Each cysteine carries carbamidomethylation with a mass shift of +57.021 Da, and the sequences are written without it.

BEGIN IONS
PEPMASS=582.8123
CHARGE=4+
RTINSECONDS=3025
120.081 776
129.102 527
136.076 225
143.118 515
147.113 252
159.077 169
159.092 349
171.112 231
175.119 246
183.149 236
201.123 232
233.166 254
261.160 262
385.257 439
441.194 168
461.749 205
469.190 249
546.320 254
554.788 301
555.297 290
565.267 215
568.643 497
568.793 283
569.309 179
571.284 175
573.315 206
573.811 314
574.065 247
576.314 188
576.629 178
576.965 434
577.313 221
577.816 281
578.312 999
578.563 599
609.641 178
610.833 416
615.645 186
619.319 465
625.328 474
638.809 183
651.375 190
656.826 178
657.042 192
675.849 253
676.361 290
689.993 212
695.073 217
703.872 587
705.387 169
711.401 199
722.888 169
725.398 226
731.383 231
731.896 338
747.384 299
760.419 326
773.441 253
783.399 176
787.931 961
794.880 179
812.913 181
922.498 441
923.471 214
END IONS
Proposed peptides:
* MLRHSPSLWELVEEHVPLR: very strong, 99%
Elemental formula: C105H166N30O28S; Calculated monoisotopic mass: 2327.2209 Da; Explained intensity: 38%; Backbone bonds with an ion: 11 of 18; Measured neutral mass: 2327.220 Da; Order taken from the database: M1-R3, H4-S5, P6-S7, E13-H15, P17-L18
Peaks accounted for: {"imm W": 159.092, "y1+": 175.119, "b3++": 201.123, "y3+": 385.257, "b8++": 461.749, "y9++": 546.320, "b9++": 554.788, "y14+++": 568.643, "prec-H2O++++": 578.312, "prec-NH3++++": 578.563, "y10++": 610.833, "b15+++": 615.645, "b10++": 619.319, "b5+": 625.328, "b11++": 675.849, "y11++": 703.872, "b12++": 725.398, "y12++": 760.419, "b8+": 922.498}

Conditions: Experimental condition: run type: standard. Precursors were fragmented using HCD. The peptides are synthetic standards.